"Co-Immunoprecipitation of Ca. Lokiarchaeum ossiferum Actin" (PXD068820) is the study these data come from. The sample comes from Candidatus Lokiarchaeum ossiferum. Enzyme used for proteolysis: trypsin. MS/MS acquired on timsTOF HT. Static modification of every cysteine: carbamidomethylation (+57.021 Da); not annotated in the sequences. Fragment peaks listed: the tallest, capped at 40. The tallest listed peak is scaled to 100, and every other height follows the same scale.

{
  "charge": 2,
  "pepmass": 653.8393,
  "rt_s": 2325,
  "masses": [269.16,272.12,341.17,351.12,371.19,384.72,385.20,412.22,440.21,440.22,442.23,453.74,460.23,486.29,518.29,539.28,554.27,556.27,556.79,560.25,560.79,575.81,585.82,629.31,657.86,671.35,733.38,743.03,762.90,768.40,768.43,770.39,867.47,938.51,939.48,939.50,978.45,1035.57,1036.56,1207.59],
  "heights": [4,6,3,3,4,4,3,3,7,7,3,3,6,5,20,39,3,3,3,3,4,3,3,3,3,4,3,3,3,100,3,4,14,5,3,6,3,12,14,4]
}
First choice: VGDPAVPYAVYR
Estimated probability: 0.99
Mods: none | Calculated mass: 1305.6717 Da | Share of listed intensity explained: 65% | Bonds covered: 6 of 11 | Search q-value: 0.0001 | Protein: Tetrahedral aminopeptidase (NEF87_002436, A0ABY6HRL5) | Measured neutral mass: 1305.664 Da
Identified fragments:
m/z 671.35: y5
m/z 768.40: y6
m/z 867.47: y7
m/z 938.51: y8
m/z 1035.57: y9
m/z 518.29: y9++
m/z 1207.59: y11
m/z 272.12: b3
m/z 440.21: b5
m/z 539.28: b6
m/z 412.22: a5